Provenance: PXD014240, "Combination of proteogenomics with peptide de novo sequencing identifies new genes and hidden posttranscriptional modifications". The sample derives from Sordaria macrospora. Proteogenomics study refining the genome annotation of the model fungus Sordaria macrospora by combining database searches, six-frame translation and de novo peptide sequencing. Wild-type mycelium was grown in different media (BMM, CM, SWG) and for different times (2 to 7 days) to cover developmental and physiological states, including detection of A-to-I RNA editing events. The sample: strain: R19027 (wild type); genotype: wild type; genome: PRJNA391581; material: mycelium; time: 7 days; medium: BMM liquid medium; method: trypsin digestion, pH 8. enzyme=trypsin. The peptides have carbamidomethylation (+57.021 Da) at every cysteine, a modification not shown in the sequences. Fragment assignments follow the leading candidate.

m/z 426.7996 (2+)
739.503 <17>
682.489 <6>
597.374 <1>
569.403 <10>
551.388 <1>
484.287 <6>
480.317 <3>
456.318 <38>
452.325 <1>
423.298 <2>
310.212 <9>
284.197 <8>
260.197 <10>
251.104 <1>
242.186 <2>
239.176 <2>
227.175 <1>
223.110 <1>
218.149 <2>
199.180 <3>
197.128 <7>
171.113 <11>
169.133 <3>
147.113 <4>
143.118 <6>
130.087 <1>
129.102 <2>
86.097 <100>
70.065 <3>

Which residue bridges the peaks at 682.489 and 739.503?
The gap comes to 57.014. The residue that fits is glycine (G), residue mass 57.021.

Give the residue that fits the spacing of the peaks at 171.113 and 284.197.
They sit 113.084 apart, and that matches leucine or isoleucine (L/I) (residue mass 113.084).

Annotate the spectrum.
m/z 70.07: P immonium
m/z 86.10: L/I immonium
m/z 129.10: y1-H2O
m/z 130.09: y1-NH3
m/z 143.12: a2
m/z 147.11: y1
m/z 169.13: int(PV-CO)
m/z 171.11: b2
m/z 197.13: int(PV)
m/z 199.18: int(LL-CO)
m/z 227.18: int(LL)
m/z 242.19: y2-H2O
m/z 260.20: y2
m/z 284.20: b3
m/z 310.21: int(LPV)
m/z 423.30: int(LLPV)
m/z 456.32: y4
m/z 569.40: y5
m/z 682.49: y6
m/z 739.50: y7

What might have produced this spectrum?
1) LGLLPVLK (99%)

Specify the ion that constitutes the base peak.
The ion at m/z 86.097 is L/I immonium, corresponding to the immonium ion of leucine or isoleucine.

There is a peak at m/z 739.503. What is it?
For m/z 739.503, the assignment is y7: the last 7 residues (GLLPVLK), charge 1+.

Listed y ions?
y1, y2, y4, y5, y6 and y7.

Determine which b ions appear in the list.
b2 and b3.